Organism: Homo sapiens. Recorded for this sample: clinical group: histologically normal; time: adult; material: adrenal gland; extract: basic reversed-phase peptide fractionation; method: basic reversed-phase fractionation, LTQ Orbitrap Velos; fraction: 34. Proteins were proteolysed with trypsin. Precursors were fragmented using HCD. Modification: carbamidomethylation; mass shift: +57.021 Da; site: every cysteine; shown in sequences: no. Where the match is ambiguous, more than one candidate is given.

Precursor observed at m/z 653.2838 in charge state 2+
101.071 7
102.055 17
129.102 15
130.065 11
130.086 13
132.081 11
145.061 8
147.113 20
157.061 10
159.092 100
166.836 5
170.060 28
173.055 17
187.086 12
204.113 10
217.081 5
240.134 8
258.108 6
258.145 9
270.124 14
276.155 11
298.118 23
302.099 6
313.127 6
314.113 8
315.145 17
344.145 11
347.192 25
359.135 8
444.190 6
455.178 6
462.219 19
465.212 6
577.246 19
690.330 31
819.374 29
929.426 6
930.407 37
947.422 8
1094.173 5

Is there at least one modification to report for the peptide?
Yes. On the peptide: carbamylation on the N-terminus.

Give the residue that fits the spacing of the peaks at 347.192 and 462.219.
Taking the difference yields 115.027, in agreement with aspartate (D), residue mass 115.027.

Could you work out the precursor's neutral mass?
By the relation M = (m/z − 1.00728) × 2, M is 1304.553 Da.

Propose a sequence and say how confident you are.
(+43.01)-EWQELDDAEK
Conf.: confident, 99%
Alternatives: none in contention

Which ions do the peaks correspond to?
immonium W: 159.092
y8-NH3: 930.407
y6: 690.330
y7: 819.374
y3: 347.192
y1: 147.113
y4: 462.219
y5: 577.246
b1: 173.055
immonium E: 102.055
internal-WQ: 315.145
y1-H2O: 129.102
y1-NH3: 130.086
y2: 276.155
internal-LDD: 344.145
y2-H2O: 258.145
a1: 145.061
b2: 359.135
immonium Q: 101.071
y8-H2O++: 465.212
internal-DDA: 302.099
internal-QE: 258.108
internal-WQE: 444.190
y8-H2O: 929.426

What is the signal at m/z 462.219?
The ion observed at m/z 462.219 is y4. It represents the last 4 residues (DAEK), charge 1+.

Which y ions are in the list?
y1, y2, y3, y4, y5, y6 and y7.

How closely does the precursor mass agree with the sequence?
The calculated m/z comes out at 653.2833, for an error of +0.7 ppm.

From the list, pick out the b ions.
b1 and b2.